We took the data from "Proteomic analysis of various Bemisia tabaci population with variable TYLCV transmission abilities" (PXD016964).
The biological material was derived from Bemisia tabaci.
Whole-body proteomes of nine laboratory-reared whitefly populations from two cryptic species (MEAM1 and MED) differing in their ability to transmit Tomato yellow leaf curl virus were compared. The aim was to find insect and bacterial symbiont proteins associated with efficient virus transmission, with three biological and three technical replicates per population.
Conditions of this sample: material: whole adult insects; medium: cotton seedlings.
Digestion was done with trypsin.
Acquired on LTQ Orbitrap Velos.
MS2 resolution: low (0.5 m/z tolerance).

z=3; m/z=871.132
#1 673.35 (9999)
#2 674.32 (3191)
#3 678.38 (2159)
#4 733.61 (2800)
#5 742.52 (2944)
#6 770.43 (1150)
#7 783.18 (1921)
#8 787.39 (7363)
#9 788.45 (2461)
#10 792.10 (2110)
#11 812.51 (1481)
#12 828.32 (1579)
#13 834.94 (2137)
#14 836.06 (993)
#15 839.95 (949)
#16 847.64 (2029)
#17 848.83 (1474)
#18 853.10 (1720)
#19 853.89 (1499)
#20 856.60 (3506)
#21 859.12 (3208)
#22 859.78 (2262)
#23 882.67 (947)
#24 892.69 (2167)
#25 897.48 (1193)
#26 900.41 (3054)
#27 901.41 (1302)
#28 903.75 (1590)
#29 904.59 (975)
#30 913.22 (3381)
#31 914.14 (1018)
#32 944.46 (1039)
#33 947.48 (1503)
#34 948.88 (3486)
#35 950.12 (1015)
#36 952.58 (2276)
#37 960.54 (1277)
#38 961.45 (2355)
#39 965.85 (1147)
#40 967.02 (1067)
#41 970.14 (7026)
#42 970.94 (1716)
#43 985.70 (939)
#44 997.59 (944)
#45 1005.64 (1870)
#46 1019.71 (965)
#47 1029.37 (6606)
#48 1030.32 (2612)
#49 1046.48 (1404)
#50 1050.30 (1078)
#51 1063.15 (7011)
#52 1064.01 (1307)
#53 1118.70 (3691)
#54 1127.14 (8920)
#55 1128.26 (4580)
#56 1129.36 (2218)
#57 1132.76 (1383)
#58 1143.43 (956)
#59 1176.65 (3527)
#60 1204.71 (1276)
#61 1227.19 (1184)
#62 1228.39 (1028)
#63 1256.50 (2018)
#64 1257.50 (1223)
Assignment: TGTVQDLLDEALKVVELNPEVGSGK, 0.99
Modifications: none
Monoisotopic mass: 2610.3752 Da
Matched intensity: 62%
Bonds covered: 17 of 24
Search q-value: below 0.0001
Source protein: Ubiquitin carboxyl-terminal hydrolase 7 (BEMITA_LOCUS4838, A0A9P0A735)
Position in protein: 957-981
Protein's organism: Bemisia tabaci
Measured neutral mass: 2610.374 Da
Peak identities: y7 (673.35); y7+i (674.32); y13²⁺ (678.38); b14²⁺ (742.52); y8 (787.39); y8+i (788.45); b15²⁺ (792.10); b8 (828.32); y16²⁺ (834.94); b16²⁺ (856.60); y17²⁺ (892.69); y9 (900.41); y9+i (901.41); b17²⁺ (913.22); y18²⁺ (948.88); b18²⁺ (970.14); y19²⁺ (1005.64); y10 (1029.37); y10+i (1030.32); y20²⁺ (1063.15); y21²⁺ (1127.14); b21²⁺ (1132.76); b11 (1143.43); y22²⁺ (1176.65); b23²⁺ (1204.71); y23²⁺ (1227.19); b12 (1256.50); b12+i (1257.50)